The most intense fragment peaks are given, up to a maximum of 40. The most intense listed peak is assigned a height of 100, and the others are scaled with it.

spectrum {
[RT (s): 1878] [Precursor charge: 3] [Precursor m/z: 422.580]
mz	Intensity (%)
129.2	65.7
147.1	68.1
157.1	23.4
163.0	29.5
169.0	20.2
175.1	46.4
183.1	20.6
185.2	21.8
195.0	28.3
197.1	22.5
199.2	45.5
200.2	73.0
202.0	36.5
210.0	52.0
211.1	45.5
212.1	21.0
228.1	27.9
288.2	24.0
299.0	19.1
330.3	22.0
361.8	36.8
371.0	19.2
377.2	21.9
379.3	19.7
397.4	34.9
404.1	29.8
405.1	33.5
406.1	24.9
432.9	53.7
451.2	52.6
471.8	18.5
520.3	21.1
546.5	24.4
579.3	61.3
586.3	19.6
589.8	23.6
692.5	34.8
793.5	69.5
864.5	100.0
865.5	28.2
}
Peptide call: SSNIATIKYLR
Match confidence: almost certain
Modifications: none
Molecular formula: C56H96N16O17
Theoretical neutral mass: 1264.7139 Da
Explained intensity: 47%
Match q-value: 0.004
Neutral mass: 1264.718 Da
Residues whose order the peaks leave open: S2-I4, L10-R11
Annotated peaks: 288.2 is y2+ +LR; 451.2 is y3+ +Y; 579.3 is y4+ +K; 692.5 is y5+ +I; 793.5 is y6+ +T; 397.4 is y6++; 864.5 is y7+ +A; 432.9 is y7++; 589.8 is y10++ +SNI; 228.1 is b5-H2O++; 147.1 is a2+; 157.1 is y1-H2O+ or b2-H2O+; 175.1 is y1+ or b2+; 546.5 is y9++ or b10++; 865.5 is y7+ M+1

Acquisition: Organism of origin: Sus scrofa domesticus. The protease used was trypsin. The method of fragmentation was HCD. Fragment tolerance: 0.5 m/z.